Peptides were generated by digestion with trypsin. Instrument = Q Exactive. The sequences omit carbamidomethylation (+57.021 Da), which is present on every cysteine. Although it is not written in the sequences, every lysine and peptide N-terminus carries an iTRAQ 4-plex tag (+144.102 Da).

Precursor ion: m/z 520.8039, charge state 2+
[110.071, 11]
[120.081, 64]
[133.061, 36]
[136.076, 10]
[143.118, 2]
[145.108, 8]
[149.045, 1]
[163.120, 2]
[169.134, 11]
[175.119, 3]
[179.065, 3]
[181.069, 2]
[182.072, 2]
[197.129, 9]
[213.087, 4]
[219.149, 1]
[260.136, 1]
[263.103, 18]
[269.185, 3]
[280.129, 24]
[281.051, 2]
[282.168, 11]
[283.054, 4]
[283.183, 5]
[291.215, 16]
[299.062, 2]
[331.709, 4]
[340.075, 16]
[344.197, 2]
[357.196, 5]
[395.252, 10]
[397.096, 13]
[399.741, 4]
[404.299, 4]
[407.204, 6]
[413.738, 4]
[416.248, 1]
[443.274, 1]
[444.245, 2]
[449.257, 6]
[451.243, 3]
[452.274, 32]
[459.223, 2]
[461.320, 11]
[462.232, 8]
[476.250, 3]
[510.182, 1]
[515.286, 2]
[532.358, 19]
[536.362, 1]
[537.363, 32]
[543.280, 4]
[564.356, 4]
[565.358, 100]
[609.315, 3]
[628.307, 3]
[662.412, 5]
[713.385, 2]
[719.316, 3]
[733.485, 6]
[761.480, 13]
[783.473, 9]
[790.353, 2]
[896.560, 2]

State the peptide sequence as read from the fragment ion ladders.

With m/z 520.8039 and charge 2+, the precursor has a neutral mass of 1039.593 Da.

y series read C-terminus first; origin at water plus a proton (19.018):
y1 133.061: +114.043 = N
y2 280.129: +147.068 = F
y4 476.250: +196.121 = tentatively P + V, order unknown
Gap from the last y ion to MH+: 564.35 = an unassigned stretch

b ions: N-terminus first, starting mass one proton (1.007):
b1 282.168: +281.161 = H with the terminal +144.10
b2 395.252: +113.084 = L/I
b3 452.274: +57.022 = G
b4 565.358: +113.084 = L/I
b5 662.412: +97.054 = P
b6 761.480: +99.068 = V
End of the b ladder to MH+ - H2O: 261.11 = tentatively F + N, order unknown

Peptide: HLGLPVFN | calculated mass: 1039.594 Da. The steps do not tell L from I, so the letters chosen there are not shown by the ladders.

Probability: 99%
Marked peaks: 133.061 -> y1, 280.129 -> y2, 476.250 -> y4, 282.168 -> b1, 395.252 -> b2, 452.274 -> b3, 565.358 -> b4, 283.183 -> b4^2, 662.412 -> b5, 331.709 -> b5^2, 761.480 -> b6, 263.103 -> y2-NH3, 459.223 -> y4-NH3, 537.363 -> a4, 733.485 -> a6, 169.134 -> internal PV-CO, 197.129 -> internal PV, 344.197 -> internal PVF, 110.071 -> H immonium, 120.081 -> F immonium, 145.108 -> tag ion